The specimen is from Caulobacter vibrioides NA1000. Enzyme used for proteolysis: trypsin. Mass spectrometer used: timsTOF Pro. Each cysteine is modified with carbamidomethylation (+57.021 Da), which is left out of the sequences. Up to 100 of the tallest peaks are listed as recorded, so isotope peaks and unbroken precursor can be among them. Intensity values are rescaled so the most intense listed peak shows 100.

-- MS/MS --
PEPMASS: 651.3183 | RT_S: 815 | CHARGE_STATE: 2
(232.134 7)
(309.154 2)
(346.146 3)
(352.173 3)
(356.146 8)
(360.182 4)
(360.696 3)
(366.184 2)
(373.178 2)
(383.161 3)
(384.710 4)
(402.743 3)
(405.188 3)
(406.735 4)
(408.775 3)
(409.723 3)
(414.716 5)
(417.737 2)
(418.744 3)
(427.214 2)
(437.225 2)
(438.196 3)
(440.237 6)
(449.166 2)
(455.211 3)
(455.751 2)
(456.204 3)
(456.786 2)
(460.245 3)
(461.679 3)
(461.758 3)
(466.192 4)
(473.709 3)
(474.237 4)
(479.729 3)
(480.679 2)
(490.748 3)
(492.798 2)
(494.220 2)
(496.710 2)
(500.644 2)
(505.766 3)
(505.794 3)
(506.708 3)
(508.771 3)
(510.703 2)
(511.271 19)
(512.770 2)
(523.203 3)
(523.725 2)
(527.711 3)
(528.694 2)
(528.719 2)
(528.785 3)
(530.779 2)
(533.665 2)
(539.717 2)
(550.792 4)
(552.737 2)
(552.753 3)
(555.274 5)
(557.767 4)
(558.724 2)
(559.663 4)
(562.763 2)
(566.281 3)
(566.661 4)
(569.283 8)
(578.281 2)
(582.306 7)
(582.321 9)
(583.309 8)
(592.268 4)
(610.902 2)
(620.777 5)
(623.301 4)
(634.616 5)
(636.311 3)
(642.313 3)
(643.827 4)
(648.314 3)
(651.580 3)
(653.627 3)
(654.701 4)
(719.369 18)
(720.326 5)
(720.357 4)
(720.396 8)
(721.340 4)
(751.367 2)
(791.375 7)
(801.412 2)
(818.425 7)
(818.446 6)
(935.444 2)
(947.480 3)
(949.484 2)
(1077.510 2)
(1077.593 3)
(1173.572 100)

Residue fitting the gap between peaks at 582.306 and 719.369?
The residue mass of histidine (H) is 137.059, which matches the gap of 137.063.

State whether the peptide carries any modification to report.
Negative.

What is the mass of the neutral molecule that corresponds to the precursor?
The m/z less the proton mass (1.00728), all multiplied by 2, is 1300.622 Da.

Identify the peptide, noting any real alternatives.
GAPEEVHAAAHGR
Estimated confidence: very high, 99%
Other candidates: none in contention

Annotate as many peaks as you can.
440.237 = y4, 511.271 = y5, 582.306 = y6, 719.369 = y7, 360.182 = y7 2+, 818.446 = y8, 409.723 = y8 2+, 947.480 = y9, 474.237 = y9 2+, 1173.572 = y11, 720.326 = b7, 791.375 = b8, 352.173 = y3-NH3, 801.412 = y8-NH3, 578.281 = y11-H2O 2+, 466.192 = b5-H2O, 642.313 = precursor-H2O 2+, 356.146 = internal-PEE, 455.211 = internal-PEEV, 592.268 = internal-PEEVH

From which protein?
tRNA (cytidine(34)-2'-O)-methyltransferase (trmL, A0A0H3C4U6), residues 106 to 118.

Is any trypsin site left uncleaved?
Zero missed sites.